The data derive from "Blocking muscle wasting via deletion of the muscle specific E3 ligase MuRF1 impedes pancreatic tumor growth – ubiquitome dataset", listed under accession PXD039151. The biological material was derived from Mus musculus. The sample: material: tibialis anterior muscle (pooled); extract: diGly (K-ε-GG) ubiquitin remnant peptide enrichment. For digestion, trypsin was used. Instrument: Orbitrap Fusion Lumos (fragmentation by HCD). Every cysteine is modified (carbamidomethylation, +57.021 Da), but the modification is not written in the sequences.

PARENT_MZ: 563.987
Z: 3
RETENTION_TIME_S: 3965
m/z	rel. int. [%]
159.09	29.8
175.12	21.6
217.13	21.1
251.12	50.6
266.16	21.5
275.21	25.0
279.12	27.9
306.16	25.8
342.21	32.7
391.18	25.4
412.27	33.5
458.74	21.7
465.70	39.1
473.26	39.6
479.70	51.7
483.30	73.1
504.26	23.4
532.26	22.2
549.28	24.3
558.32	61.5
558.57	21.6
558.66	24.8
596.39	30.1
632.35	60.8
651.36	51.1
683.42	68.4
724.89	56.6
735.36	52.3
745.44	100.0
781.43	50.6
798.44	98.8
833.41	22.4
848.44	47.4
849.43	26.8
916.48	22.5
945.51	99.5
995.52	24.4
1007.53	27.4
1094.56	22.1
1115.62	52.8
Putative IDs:
1. KLFWGIFDSLAHKK (very strong, 99%)
Mods: none; Formula: C83H124N20O18; Calculated monoisotopic mass: 1688.9402 Da; Share of listed intensity explained: 66%; Backbone bonds with an ion: 12 of 13; From protein: Ryanodine receptor 1 (Ryr1, E9PZQ0); Organism: Mus musculus
Fragment assignments: {"y2": 275.21, "y3": 412.27, "y4": 483.30, "y5": 596.39, "y6": 683.42, "y6++": 342.21, "y7": 798.44, "y8": 945.51, "y8++": 473.26, "y10": 1115.62, "y10++": 558.32, "y11++": 651.36, "y12++": 724.89, "y13++": 781.43, "b5": 632.35, "b6": 745.44, "b8": 1007.53, "b9": 1094.56, "int. HK": 266.16, "int. FWG": 391.18, "int. LFWG": 504.26, "imm. W": 159.09}